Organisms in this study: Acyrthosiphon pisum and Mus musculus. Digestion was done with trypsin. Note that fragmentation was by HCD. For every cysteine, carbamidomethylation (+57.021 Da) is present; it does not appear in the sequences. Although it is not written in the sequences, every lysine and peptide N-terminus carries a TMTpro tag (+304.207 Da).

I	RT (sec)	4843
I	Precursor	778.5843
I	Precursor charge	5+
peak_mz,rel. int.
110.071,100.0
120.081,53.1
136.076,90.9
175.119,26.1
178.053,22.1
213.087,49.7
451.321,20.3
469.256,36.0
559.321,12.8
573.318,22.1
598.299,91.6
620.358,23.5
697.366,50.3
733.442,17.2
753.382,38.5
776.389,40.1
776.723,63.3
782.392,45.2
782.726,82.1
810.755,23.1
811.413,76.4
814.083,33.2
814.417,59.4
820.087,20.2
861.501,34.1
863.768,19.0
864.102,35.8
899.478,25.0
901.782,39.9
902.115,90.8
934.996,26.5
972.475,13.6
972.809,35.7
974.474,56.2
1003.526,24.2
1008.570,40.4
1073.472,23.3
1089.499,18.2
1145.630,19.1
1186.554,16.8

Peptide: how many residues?
Number of residues: 30.

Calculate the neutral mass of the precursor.
The expression (m/z − 1.00728) × 5 evaluates to 3887.885 Da.

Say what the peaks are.
110.071 imm H; 120.081 imm F; 136.076 imm Y; 175.119 y1; 213.087 int. PD; 469.256 y3; 573.318 b7++; 598.299 y4; 620.358 b3; 697.366 y5; 733.442 b4; 753.382 b17+++; 782.392 b18+++; 782.726 b18+++ iso1; 811.413 y6; 820.087 b19+++; 861.501 b5; 863.768 b20+++; 864.102 b20+++ iso1; 899.478 b13++; 901.782 b21+++; 902.115 b21+++ iso1; 934.996 b14++; 972.475 b23+++; 972.809 b23+++ iso1; 974.474 y7; 1003.526 b15++; 1008.570 b6; 1089.499 y8; 1145.630 b7; 1186.554 y9

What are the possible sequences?
ESVLQFHPQANIEAHHDSIMNPDYNVEFFR [very high]

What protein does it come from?
SUMO-activating enzyme subunit 2 (Uba2, Q9Z1F9, Mus musculus), residues 78 to 107.